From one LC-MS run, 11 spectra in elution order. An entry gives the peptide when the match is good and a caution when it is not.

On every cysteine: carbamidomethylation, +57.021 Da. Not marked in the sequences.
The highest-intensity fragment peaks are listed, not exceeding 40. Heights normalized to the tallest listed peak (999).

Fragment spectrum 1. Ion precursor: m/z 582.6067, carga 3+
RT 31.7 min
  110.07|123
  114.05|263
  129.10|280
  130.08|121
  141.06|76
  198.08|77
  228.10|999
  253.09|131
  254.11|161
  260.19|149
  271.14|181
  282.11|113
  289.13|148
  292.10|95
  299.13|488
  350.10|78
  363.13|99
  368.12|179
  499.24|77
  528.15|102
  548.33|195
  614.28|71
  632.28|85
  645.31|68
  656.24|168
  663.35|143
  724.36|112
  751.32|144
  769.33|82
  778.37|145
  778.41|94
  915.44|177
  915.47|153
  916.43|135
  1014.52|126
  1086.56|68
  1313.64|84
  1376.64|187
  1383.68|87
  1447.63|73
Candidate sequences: {"[+42.0106]-ANAASGM[+15.9949]AVHDDCKLK": 0.99}
Cleavages seen: 10 of 15
Labelled peaks: 260.19 -> y(2), 548.33 -> y(4), 663.35 -> y(5), 778.37 -> y(6), 915.44 -> y(7), 1014.52 -> y(8), 645.31 -> y(11) 2+, 1376.64 -> y(12), 228.10 -> b(2), 299.13 -> b(3), 499.24 -> y(8)-NH3 2+, 1383.68 -> y(13)-CH4SO, 282.11 -> b(3)-NH3, 271.14 -> a(3), 253.09 -> int(HD), 289.13 -> int(CK), 292.10 -> int(SGM[+15.9949]), 368.12 -> int(HDD), 528.15 -> int(HDDC), 110.07 -> imm H

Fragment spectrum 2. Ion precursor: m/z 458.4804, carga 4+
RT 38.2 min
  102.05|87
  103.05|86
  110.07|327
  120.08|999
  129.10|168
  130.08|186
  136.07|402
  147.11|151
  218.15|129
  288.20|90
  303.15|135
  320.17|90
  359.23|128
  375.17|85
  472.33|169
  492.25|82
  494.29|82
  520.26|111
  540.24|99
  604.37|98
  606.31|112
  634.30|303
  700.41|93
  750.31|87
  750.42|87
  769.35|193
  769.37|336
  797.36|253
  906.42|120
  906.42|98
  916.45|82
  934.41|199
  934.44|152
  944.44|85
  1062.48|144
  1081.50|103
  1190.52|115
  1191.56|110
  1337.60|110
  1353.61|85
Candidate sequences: {"FYRAENYHQQYLAK": 0.90}
Cleavages seen: 4 of 13
Labelled peaks: 218.15 -> y(2), 494.29 -> y(4), 750.42 -> y(6), 944.44 -> b(7), 1081.50 -> b(8), 1337.60 -> b(10), 520.26 -> b(4)-H2O, 1191.56 -> b(9)-H2O

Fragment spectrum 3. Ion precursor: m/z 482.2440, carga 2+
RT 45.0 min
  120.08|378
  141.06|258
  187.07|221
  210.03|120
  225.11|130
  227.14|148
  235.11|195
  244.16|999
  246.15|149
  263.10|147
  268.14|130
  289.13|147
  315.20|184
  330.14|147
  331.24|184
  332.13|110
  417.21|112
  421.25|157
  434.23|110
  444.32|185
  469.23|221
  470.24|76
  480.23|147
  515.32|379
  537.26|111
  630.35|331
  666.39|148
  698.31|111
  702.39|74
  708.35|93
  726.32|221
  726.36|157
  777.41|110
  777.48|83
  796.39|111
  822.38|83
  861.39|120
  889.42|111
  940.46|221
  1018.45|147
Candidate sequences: {"ADFDSLAPK": 0.99}
Cleavages seen: 5 of 8
Labelled peaks: 244.16 -> y(2), 315.20 -> y(3), 515.32 -> y(5), 630.35 -> y(6), 777.41 -> y(7), 187.07 -> b(2)

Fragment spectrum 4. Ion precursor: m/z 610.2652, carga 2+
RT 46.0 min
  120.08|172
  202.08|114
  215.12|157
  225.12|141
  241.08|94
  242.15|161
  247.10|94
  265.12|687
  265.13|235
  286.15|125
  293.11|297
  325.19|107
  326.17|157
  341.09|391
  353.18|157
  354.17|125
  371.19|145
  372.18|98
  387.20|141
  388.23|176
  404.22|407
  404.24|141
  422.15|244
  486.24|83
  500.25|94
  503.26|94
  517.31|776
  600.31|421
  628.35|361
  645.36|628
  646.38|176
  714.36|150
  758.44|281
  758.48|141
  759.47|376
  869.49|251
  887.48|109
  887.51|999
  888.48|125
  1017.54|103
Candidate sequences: {"[-17.0265]-QSCFNPDNVR": 0.90}
Cleavages seen: 4 of 9
Labelled peaks: 388.23 -> y(3), 503.26 -> y(4), 600.31 -> y(5), 714.36 -> y(6), 341.09 -> b(3)-H2O, 120.08 -> imm F

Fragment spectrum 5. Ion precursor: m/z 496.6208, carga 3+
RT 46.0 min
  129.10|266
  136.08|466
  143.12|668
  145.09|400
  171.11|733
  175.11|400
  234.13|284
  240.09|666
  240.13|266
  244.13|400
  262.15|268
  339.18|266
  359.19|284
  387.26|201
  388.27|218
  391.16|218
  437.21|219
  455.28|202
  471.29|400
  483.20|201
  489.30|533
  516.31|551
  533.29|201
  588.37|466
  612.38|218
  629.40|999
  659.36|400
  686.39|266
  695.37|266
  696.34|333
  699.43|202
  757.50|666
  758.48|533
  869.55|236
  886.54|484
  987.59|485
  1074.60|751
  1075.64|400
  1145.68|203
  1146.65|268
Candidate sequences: {"VAATASTEKLELVR": 0.99}
Cleavages seen: 7 of 13
From protein: NADPH-dependent alkenal/one oxidoreductase, chloroplastic (AOR, Q9ZUC1)
Location: 256-269
Labelled peaks: 516.31 -> y(4), 629.40 -> y(5), 757.50 -> y(6), 886.54 -> y(7), 987.59 -> y(8), 1074.60 -> y(9), 659.36 -> y(12) 2+, 171.11 -> b(2), 612.38 -> y(5)-NH3, 686.39 -> y(13)-NH3 2+, 143.12 -> a(2), 244.13 -> int(AAT), 359.19 -> int(TEK)

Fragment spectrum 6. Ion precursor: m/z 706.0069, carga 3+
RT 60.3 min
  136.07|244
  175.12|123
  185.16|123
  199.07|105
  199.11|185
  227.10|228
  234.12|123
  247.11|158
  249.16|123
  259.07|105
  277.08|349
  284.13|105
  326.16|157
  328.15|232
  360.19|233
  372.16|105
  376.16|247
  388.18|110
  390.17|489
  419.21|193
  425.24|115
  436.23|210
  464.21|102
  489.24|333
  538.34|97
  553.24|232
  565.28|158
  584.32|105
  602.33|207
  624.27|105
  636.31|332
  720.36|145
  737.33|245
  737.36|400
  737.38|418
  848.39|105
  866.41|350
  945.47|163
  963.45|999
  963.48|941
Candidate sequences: {"IVM[+15.9949]ELYADTTPETAENFR": 0.99}
Cleavages seen: 10 of 17
From protein: Peptidyl-prolyl cis-trans isomerase CYP19-1 (CYP19-1, Q38900)
Location: 21-38
Labelled peaks: 175.12 -> y(1), 436.23 -> y(3), 565.28 -> y(4), 636.31 -> y(5), 737.36 -> y(6), 866.41 -> y(7), 963.45 -> y(8), 360.19 -> b(3), 489.24 -> b(4), 602.33 -> b(5), 419.21 -> y(3)-NH3, 848.39 -> y(7)-H2O, 945.47 -> y(8)-H2O, 425.24 -> b(4)-CH4SO, 584.32 -> b(5)-H2O, 185.16 -> a(2), 277.08 -> int(M[+15.9949]E), 328.15 -> int(TPE), 376.16 -> int(VM[+15.9949]E), 390.17 -> int(M[+15.9949]EL), 553.24 -> int(M[+15.9949]ELY), 136.07 -> imm Y

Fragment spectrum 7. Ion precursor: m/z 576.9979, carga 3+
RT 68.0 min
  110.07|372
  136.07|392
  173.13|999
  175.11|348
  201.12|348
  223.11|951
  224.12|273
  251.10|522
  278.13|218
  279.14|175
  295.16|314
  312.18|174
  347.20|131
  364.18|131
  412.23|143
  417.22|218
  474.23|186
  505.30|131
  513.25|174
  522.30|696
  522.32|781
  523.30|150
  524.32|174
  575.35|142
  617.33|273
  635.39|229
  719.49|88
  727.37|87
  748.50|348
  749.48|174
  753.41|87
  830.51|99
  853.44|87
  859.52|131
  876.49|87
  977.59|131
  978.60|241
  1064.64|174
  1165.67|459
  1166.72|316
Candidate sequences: {"SISYITSTQLLPLHR": 0.99}
Cleavages seen: 8 of 14
Labelled peaks: 312.18 -> y(2), 522.32 -> y(4), 635.39 -> y(5), 977.59 -> y(8), 1064.64 -> y(9), 1165.67 -> y(10), 201.12 -> b(2), 853.44 -> b(8), 295.16 -> y(2)-NH3, 859.52 -> y(7)-NH3, 173.13 -> a(2), 110.07 -> imm H, 136.07 -> imm Y

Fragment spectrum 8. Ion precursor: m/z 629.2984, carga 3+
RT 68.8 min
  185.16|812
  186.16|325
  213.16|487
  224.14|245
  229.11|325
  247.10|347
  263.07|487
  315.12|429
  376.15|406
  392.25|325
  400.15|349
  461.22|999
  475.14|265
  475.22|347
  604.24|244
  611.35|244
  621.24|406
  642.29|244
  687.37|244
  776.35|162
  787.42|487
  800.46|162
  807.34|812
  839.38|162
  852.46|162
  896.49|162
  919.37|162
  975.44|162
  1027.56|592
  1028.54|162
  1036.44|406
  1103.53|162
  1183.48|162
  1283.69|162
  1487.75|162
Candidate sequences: {"LVVLDM[+15.9949]YTQWCGPCK": 0.45, "IVVLDM[+15.9949]YTQWCGPCK": 0.45}
Labelled peaks, assuming the first: 461.22 -> y(4), 621.24 -> y(5), 807.34 -> y(6), 1036.44 -> y(8), 213.16 -> b(2), 687.37 -> b(6), 185.16 -> a(2), 376.15 -> int(LDM[+15.9949]), 475.22 -> int(VLDM[+15.9949])

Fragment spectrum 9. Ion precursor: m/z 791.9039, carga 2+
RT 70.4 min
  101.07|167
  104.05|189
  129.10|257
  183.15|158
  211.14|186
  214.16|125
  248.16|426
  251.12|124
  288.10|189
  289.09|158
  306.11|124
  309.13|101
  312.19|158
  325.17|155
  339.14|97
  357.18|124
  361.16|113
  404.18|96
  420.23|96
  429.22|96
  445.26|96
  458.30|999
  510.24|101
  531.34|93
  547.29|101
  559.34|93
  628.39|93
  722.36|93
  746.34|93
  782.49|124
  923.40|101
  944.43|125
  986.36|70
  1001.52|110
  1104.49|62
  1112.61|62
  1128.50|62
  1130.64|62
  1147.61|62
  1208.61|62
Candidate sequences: {"SSMFGCQLTIPITK": 0.90}
Cleavages seen: 4 of 13
Labelled peaks: 248.16 -> y(2), 458.30 -> y(4), 1130.64 -> y(10), 306.11 -> b(3), 1112.61 -> y(10)-H2O, 288.10 -> b(3)-H2O, 312.19 -> int(TIP), 101.07 -> imm Q, 104.05 -> imm M

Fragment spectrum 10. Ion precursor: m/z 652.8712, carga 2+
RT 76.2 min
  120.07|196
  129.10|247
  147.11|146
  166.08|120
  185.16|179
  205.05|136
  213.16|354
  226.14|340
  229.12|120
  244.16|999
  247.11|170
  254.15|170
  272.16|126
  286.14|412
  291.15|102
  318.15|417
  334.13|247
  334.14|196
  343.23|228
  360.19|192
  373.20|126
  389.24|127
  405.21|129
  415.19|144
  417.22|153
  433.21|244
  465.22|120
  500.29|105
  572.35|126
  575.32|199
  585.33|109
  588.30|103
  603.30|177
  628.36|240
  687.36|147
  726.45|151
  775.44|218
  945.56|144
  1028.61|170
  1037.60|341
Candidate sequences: {"IVM[+15.9949]GLFGEVVPK": 0.99}
Cleavages seen: 7 of 11
Labelled peaks: 244.16 -> y(2), 343.23 -> y(3), 628.36 -> y(6), 775.44 -> y(7), 945.56 -> y(9), 213.16 -> b(2), 360.19 -> b(3), 417.22 -> b(4), 185.16 -> a(2), 286.14 -> int(GEV), 433.21 -> int(FGEV)

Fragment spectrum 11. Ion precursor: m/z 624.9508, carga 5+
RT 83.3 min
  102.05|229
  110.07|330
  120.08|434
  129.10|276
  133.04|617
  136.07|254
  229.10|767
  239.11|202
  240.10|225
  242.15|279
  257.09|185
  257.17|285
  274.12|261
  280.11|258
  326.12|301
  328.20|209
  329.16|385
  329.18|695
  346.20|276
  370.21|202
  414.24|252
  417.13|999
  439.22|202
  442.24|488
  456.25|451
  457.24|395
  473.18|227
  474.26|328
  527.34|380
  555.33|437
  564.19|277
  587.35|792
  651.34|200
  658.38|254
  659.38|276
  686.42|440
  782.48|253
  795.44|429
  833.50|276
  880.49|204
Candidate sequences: {"GRDIIPVEALKLDGVEVGTYSLHCLPLR": 0.60, "another sequence or form": 0.40}
Labelled peaks: 658.38 -> y(5), 795.44 -> y(6), 329.16 -> b(3), 442.24 -> b(4), 555.33 -> b(5), 880.49 -> b(8), 527.34 -> a(5)

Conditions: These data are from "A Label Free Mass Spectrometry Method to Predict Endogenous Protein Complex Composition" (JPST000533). Origin (species): Arabidopsis thaliana. Leaf soluble proteins enriched by differential centrifugation, RuBisCO depleted, native SEC or mixed-bed IEX fractionation; fractions acetone precipitated, urea denatured, trypsin digested; label-free LC-MS/MS on TripleTOF 5600 (profiling) or Q Exactive (mutant SEC, CoIP). Proteins were cut into peptides with trypsin.